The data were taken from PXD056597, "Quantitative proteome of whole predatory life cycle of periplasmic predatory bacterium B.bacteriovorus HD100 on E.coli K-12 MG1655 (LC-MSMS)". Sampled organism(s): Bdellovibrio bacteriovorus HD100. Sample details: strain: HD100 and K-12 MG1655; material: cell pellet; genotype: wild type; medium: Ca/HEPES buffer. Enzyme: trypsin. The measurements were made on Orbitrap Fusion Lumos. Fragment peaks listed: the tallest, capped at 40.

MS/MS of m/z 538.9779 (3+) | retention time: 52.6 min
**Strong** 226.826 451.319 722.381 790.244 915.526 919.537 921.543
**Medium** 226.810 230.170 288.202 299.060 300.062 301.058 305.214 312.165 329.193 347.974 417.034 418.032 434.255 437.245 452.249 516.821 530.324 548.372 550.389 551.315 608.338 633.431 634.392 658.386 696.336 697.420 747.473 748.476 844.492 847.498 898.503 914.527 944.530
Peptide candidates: {"[TMTpro]-M[Oxidation]VGNPVM[Oxidation]VK[TMTpro]": 0.99}
Calculated mass: 1613.9130 Da | Explained intensity: 23% | Backbone bonds with an ion: 7 of 8 | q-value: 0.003
Peak labels: whole tag at 305.21, y1 at 451.32, b1 at 452.25, y2 at 550.39, b2 at 551.32, b3 at 608.34, b4-CH4SO at 658.39, y3 at 697.42, b4 at 722.38